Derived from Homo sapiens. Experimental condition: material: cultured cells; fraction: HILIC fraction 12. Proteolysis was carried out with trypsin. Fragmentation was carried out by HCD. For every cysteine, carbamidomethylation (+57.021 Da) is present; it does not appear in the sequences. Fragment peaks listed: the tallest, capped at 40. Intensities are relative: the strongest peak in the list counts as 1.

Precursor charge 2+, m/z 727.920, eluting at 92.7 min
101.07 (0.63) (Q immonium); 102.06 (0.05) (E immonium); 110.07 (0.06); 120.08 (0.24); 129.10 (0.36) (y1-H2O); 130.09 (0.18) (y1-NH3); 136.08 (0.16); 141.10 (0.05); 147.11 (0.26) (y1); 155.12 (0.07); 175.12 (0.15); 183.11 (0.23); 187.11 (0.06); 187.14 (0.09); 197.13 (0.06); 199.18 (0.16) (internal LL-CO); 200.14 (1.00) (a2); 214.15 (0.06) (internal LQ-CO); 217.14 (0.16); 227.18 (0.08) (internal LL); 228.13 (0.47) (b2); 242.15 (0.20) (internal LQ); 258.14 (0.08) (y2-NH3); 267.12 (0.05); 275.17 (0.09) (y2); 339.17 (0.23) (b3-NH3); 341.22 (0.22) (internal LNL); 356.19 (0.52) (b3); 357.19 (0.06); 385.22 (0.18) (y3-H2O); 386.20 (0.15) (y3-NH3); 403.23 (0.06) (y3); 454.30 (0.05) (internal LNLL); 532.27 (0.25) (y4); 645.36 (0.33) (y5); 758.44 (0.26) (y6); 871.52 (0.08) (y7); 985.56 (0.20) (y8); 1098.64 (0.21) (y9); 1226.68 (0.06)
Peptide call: NLQLNLLLEQQK at M+1 - 90%
Calculated monoisotopic mass: 1452.8300 Da; Bonds covered: 10 of 11; Neutral mass: 1453.825 Da (M+1 peak); Order not fixed by the main ion series: N1-L2